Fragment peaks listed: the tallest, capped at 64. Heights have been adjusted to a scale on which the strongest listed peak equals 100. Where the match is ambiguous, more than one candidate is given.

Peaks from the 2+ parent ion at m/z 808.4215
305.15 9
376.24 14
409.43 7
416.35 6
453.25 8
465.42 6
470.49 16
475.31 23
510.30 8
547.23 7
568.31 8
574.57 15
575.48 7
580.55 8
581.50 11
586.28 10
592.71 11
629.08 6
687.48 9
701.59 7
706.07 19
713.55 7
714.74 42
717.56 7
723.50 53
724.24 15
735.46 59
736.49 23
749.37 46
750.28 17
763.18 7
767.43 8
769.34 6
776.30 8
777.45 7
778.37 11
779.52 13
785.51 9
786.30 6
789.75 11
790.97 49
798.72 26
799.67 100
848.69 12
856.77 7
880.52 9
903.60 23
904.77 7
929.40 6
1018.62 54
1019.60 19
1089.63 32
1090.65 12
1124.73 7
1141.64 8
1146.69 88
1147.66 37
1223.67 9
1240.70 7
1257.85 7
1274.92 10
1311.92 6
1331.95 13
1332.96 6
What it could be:
1. AVNGQGADTDIVVASAK, 0.99
Calculated monoisotopic mass: 1614.8213 Da
Explained intensity: 58%
Backbone bonds with an ion: 12 of 16
Observed mass: 1614.828 Da
Assignments: 305.15 = y3, 376.24 = y4, 453.25 = b5-NH3, 470.49 = b5, 475.31 = y5, 510.30 = b6-NH3, 574.57 = y6, 575.48 = y6+i, 580.55 = b7-H2O, 581.50 = b7-NH3, 687.48 = y7, 713.55 = b8, 723.50 = y15(2+), 785.51 = y8-NH3, 799.67 = p-H2O(2+), 903.60 = y9, 904.77 = y9+i, 929.40 = b10, 1018.62 = y10, 1019.60 = y10+i, 1089.63 = y11, 1090.65 = y11+i, 1124.73 = b12-NH3, 1141.64 = b12, 1146.69 = y12, 1147.66 = y12+i, 1223.67 = b13-NH3, 1240.70 = b13, 1257.85 = y13-NH3, 1274.92 = y13, 1311.92 = b14, 1331.95 = y14, 1332.96 = y14+i

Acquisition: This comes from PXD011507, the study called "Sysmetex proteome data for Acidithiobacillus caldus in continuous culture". The origin of the sample is Acidithiobacillus caldus. Experimental condition: strain: DSM 8584; genome: GCF_000175575.2; setting: axenic continuous culture, 38 °C; medium: Mackintosh basal salt medium with 5 mM potassium tetrathionate, pH 2.0. Enzyme used for proteolysis: trypsin. Tandem mass spectra were obtained on LTQ Orbitrap Elite by means of CID fragmentation. Fragment masses are of low resolution, good to about 0.5 m/z.